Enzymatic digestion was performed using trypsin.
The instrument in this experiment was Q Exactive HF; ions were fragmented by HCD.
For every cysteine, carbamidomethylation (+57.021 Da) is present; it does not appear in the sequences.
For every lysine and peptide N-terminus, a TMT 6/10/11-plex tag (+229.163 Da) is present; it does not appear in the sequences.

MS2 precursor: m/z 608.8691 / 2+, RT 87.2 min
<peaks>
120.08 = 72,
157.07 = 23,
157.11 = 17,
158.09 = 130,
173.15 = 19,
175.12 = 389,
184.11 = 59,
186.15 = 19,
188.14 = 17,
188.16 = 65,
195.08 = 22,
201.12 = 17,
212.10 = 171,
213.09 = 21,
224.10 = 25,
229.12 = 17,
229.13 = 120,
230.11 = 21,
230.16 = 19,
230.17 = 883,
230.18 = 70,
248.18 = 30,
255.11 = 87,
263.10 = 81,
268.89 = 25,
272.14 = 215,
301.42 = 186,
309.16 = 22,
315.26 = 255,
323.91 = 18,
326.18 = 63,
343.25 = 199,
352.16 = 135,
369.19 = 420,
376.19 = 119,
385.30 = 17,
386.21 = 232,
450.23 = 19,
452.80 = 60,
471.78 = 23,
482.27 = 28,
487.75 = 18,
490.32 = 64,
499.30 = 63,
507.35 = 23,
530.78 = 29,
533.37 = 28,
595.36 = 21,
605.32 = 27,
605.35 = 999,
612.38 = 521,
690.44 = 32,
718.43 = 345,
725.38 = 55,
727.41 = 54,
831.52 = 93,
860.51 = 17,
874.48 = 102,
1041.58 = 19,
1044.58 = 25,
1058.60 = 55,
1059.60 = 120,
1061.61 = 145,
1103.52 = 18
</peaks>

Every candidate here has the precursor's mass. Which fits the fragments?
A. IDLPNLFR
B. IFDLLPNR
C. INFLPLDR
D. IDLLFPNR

Choice B (IFDLLPNR). b and y ions with a match: 3 for A, 11 for B, 3 for C and 5 for D.

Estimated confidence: 0.99
Peak assignments: [(120.08, "imm. F"), (157.11, "y1-H2O+"), (158.09, "y1-NH3+"), (175.12, "y1+"), (184.11, "int PN-CO"), (201.12, "int DL-CO"), (212.10, "int PN"), (229.12, "int DL"), (230.17, "intact tag"), (263.10, "int FD"), (272.14, "y2-NH3+"), (315.26, "a1+"), (343.25, "b1+"), (369.19, "y3-NH3+"), (376.19, "int FDL"), (386.21, "y3+"), (482.27, "y4-NH3+"), (490.32, "b2+"), (499.30, "y4+"), (595.36, "y5-NH3+"), (605.35, "b3+"), (612.38, "y5+"), (690.44, "a4+"), (718.43, "b4+"), (727.41, "y6+"), (831.52, "b5+"), (874.48, "y7+")]